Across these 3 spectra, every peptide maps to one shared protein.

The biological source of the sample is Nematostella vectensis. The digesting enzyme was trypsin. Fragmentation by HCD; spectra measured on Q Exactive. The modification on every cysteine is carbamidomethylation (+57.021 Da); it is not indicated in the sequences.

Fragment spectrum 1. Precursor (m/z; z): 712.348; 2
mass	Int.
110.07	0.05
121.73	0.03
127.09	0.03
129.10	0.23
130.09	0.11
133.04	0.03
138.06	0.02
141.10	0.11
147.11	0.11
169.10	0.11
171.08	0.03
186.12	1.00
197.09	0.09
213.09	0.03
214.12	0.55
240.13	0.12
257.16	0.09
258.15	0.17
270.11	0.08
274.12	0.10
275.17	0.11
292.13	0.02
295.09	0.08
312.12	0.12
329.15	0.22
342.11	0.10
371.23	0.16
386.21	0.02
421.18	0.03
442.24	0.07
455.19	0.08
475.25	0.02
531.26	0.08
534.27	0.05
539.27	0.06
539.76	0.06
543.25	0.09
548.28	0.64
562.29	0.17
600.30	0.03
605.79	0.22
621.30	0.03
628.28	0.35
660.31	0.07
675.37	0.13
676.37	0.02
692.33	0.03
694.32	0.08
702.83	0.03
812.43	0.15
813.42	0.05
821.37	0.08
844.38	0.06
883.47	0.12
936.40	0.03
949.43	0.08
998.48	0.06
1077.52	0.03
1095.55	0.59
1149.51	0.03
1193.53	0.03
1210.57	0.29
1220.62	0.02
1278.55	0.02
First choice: NVDPDAHLSAEQK [secure]
Fragment ions:
- a_2, 186.12
- y_10^2, 548.28
- y_10, 1095.55
- b_2, 214.12
- y_11, 1210.57
- y_1-H2O, 129.10
- b_3, 329.15
- y_11^2, 605.79
- y_5, 562.29
- y_2-NH3, 258.15
- y_7, 812.43
- y_6, 675.37
- y_8, 883.47
- b_3-NH3, 312.12
- y_1, 147.11
- y_1-NH3, 130.09
- y_2, 275.17
- b_2-NH3, 197.09
- y_2-H2O, 257.16
- b_9, 949.43
- y_8^2, 442.24
- y_10-NH3^2, 539.76
- y_10-H2O^2, 539.27
- PDAHL internal, 534.27
- imm H, 110.07
- PDAH internal, 421.18
- y_10-H2O, 1077.52
- DP internal, 213.09
- PDAHLS internal, 621.30
- y_4, 475.25
- y_3-H2O, 386.21

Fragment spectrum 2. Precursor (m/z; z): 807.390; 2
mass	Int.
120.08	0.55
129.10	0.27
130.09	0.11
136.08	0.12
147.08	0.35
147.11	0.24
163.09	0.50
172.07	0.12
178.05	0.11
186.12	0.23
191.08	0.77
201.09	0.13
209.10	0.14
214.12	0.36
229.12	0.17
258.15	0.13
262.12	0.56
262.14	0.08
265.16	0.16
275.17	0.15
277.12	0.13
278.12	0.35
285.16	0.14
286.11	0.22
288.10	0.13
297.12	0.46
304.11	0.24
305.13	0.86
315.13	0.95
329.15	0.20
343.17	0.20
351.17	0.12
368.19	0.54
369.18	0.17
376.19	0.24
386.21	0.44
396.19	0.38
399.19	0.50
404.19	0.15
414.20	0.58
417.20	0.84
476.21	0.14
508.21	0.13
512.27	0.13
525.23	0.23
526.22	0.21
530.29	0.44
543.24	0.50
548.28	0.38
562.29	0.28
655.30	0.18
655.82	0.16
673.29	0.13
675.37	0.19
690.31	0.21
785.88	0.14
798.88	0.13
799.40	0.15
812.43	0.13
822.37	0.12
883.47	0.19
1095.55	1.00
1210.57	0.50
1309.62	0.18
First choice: (carb)-FNVDPDAHLSAEQK [probable]
Fragment ions:
- y_10, 1095.55
- b_2, 305.13
- b_1, 191.08
- imm F, 120.08
- a_1, 163.09
- y_3-H2O, 386.21
- y_10^2, 548.28
- y_5, 562.29
- y_1-H2O, 129.10
- y_1, 147.11
- NVD internal, 329.15
- y_6, 675.37
- y_8, 883.47
- y_2, 275.17
- b_3, 404.19
- y_2-NH3, 258.15
- b_2-NH3, 288.10
- parent-NH3^2, 798.88
- y_7, 812.43
- y_1-NH3, 130.09

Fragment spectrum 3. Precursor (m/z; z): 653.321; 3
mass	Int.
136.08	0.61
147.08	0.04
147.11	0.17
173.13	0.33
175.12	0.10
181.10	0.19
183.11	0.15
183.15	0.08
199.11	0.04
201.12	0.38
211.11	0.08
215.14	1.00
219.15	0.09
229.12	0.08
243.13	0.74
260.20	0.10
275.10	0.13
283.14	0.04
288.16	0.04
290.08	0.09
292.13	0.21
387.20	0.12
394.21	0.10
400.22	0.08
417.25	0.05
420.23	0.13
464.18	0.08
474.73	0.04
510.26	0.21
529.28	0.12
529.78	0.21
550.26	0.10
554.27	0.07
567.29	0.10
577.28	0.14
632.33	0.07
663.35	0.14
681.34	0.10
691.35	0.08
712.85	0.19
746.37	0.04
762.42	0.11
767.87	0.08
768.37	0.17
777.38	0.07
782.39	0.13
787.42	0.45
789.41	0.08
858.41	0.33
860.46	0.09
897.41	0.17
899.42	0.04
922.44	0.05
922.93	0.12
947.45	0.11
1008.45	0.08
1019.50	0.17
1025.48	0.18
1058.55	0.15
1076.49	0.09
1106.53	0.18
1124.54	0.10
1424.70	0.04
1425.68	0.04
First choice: IEYQGDKVQDTNFCIK [secure]
Fragment ions:
- a_2, 215.14
- b_2, 243.13
- imm Y, 136.08
- y_14^2, 858.41
- YQ internal, 292.13
- y_12^2, 712.85
- y_9-H2O, 1106.53
- y_8, 1025.48
- y_13-NH3^2, 768.37
- y_1, 147.11
- y_7, 897.41
- y_6, 782.39
- y_3, 420.23
- y_15^2, 922.93
- y_9, 1124.54
- y_4, 567.29
- y_2, 260.20
- y_5, 681.34
- y_13-H2O^2, 767.87
- GDKV internal, 400.22
- y_8-NH3, 1008.45
- YQGD internal, 464.18
- y_12, 1424.70

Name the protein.
Failed axon connections homolog (NEMVEDRAFT_v1g98829, A7RZI7).

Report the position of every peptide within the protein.
IEYQGDKVQDTNFCIK (51-66), FNVDPDAHLSAEQK (72-85), NVDPDAHLSAEQK (73-85).

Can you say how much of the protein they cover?
Of 230 residues, they cover 30 (13%).